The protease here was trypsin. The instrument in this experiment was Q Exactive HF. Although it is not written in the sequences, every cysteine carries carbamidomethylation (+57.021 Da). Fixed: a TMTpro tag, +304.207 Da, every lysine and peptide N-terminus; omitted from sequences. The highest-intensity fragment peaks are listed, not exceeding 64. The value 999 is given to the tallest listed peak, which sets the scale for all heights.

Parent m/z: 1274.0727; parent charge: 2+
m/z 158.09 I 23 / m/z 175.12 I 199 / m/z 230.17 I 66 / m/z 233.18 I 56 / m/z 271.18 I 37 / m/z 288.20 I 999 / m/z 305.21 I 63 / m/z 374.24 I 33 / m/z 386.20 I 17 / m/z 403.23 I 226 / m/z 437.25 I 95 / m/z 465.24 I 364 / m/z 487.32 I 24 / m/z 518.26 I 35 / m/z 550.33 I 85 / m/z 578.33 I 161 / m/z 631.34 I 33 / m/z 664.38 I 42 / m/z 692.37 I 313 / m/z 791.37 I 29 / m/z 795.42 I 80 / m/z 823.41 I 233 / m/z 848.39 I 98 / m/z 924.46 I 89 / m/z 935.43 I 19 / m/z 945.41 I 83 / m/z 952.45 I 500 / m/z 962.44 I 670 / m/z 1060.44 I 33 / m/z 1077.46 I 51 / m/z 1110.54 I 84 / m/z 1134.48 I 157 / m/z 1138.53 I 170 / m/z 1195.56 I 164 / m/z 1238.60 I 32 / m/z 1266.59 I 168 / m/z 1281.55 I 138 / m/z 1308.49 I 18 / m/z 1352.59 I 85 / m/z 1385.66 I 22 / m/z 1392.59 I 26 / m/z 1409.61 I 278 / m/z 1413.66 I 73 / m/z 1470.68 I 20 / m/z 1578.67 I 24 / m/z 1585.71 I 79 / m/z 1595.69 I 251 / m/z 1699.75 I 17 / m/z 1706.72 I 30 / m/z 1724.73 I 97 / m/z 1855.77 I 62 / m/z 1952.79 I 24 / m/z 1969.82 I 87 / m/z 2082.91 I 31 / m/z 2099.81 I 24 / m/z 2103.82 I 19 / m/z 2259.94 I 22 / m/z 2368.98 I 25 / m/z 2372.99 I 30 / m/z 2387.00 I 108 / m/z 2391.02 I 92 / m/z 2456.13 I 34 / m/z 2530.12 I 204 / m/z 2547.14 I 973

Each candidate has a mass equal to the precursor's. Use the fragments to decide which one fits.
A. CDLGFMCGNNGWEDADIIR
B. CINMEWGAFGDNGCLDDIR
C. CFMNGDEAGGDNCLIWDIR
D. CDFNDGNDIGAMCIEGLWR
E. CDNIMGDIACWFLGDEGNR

Best fit: B
Match counts for b and y ions: 6 for A, 31 for B, 7 for C, 4 for D and 4 for E.

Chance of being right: 0.99
Annotated peaks: y2 = 288.20, p = 2547.14, y8 = 962.44, b5 = 952.45, b1 = 465.24, b3 = 692.37, y13 = 1409.61, y14 = 1595.69, b4 = 823.41, y3 = 403.23, y1 = 175.12, b6 = 1138.53, b8 = 1266.59, b7 = 1195.56, b2 = 578.33, y10 = 1134.48, y11 = 1281.55, y7 = 848.39, y15 = 1724.73, a1 = 437.25, a5 = 924.46, y17 = 1969.82, y12 = 1352.59, a2 = 550.33, a6 = 1110.54, y8-17 = 945.41, a4 = 795.42, b11 = 1585.71, b9 = 1413.66, whole tag = 305.21, y16 = 1855.77, y9 = 1077.46, a3 = 664.38, y2-17 = 271.18, y4 = 518.26, y5 = 631.34, y9-17 = 1060.44, a8 = 1238.60, y18 = 2082.91, y15-18 = 1706.72, y6 = 791.37, y13-17 = 1392.59, y14-17 = 1578.67, y17-17 = 1952.79, y1-17 = 158.09, b17 = 2259.94, a9 = 1385.66, b10 = 1470.68, b5-17 = 935.43, y3-17 = 386.20, b12 = 1699.75